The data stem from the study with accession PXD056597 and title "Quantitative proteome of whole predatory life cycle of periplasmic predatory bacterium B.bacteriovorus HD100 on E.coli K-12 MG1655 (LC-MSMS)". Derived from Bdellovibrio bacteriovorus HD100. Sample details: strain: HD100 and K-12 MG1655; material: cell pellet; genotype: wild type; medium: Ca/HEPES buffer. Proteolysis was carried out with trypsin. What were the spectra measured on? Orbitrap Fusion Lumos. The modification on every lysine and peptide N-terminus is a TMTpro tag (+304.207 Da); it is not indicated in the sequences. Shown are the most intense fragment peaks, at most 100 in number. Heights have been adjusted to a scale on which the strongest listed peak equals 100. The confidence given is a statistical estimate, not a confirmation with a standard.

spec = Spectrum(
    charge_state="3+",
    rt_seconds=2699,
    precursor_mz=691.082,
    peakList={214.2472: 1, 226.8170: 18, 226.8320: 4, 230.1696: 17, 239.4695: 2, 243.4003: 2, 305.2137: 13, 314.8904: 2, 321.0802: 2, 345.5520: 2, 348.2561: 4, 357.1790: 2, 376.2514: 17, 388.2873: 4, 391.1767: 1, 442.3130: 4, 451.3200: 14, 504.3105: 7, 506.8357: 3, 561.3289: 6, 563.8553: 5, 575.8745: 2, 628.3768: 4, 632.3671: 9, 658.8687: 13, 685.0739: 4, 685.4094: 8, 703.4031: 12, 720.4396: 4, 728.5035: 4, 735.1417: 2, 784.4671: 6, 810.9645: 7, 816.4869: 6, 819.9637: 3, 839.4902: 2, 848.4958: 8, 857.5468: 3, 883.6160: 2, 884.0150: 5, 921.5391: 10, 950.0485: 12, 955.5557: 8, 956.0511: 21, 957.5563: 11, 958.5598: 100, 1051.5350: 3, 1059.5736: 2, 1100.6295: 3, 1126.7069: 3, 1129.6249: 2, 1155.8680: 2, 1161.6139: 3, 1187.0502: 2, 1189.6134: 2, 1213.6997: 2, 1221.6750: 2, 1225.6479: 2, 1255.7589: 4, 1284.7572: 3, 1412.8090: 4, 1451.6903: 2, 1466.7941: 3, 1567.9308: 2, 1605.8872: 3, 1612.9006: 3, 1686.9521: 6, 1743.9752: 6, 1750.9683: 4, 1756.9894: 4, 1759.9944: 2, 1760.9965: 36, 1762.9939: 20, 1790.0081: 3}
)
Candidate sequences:
1. AQGAALENEKK 0.70
2. AQGAAIENEKK 0.30
Precursor neutral mass: 2070.224 Da
Annotation, taking the likeliest candidate:
ion	m/z
b1	376.2514
y1	451.3200
whole tag	305.2137
b5	703.4031
b4	632.3671
prec-NH3+++	685.4094
y10++	848.4958
b10++	810.9645
b2	504.3105
b3	561.3289
y9++	784.4671
b6	816.4869
y4++	563.8553
y5++	628.3768
prec-H2O+++	685.0739
y5	1255.7589
y2++	442.3130
a1	348.2561
y7++	720.4396
y4	1126.7069
y3++	506.8357
y10-H2O++	839.4902
y2	883.6160
b8	1059.5736
y9	1567.9308
internal LEN	357.1790